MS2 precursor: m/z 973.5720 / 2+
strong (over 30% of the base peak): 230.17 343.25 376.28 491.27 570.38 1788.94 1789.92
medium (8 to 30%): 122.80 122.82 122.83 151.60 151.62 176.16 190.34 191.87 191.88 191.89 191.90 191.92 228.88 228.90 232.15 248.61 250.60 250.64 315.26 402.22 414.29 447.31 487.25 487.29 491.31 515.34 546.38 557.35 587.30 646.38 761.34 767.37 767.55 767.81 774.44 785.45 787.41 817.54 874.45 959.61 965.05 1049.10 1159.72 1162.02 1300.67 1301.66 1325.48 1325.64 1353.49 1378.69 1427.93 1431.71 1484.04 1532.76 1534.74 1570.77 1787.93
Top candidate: (+229.16)-GDANSISIAAASIVAK(+229.16)
Match probability: 99%
Calculated monoisotopic mass: 1945.1250 Da | Error: +2.3 ppm | Taxon: Lacticaseibacillus rhamnosus | Residues the ladder does not order: G1-D2, A3-N4, S5-I6, A11-I13
Interpreted peaks:
y(1): 376.28
y(2): 447.31
y(3): 546.38
y(6): 817.54
y(8): 959.61
y(10): 1159.72
b(2): 402.22
b(4): 587.30
b(6): 787.41
b(7): 874.45
parent-NH3^2: 965.05
intact tag: 230.17
Probably mixed in: (+229.16)-LATMGAAQSTFFDK(+229.16)/2 at m/z 973.53, with b(2) 414.29, b(3) 515.34, b(4) 646.38, b(6) 774.44, y(10) 1300.67, y(12) 1532.76, b(13) 1570.77

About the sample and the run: In terms of species, the sample is from Lacticaseibacillus rhamnosus. Protein digestion was performed with trypsin. The spectra were recorded with HCD fragmentation.